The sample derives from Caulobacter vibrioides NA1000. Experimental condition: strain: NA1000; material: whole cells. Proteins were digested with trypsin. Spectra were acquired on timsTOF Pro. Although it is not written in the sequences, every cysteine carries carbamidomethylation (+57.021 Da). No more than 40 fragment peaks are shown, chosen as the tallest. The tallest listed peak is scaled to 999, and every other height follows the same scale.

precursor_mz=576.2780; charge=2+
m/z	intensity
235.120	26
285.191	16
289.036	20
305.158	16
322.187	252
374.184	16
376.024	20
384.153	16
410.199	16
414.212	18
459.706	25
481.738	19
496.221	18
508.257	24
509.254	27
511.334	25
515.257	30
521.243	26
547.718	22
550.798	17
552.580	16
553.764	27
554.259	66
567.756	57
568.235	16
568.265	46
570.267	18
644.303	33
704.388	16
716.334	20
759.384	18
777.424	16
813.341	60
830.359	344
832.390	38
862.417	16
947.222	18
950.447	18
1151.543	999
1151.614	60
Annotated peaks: y2 +FR 322.187, y4 +AD 508.257, b3 +REQ 414.212, b4 +T 515.257, b5 +E 644.303, b7 +AD 830.359, y2-NH3 305.158, b7-NH3 813.341, prec-NH3^2 567.756, prec 1151.543
Proposed sequence: REQTEADFR, 99%
PTMs: none
Formula: C47H74N16O18
Calculated monoisotopic mass: 1150.5367 Da
Precursor mass error: +4.1 ppm
Matched intensity: 72%
Cleavages seen: 4 of 8
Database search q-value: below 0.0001
Precursor neutral mass: 1150.541 Da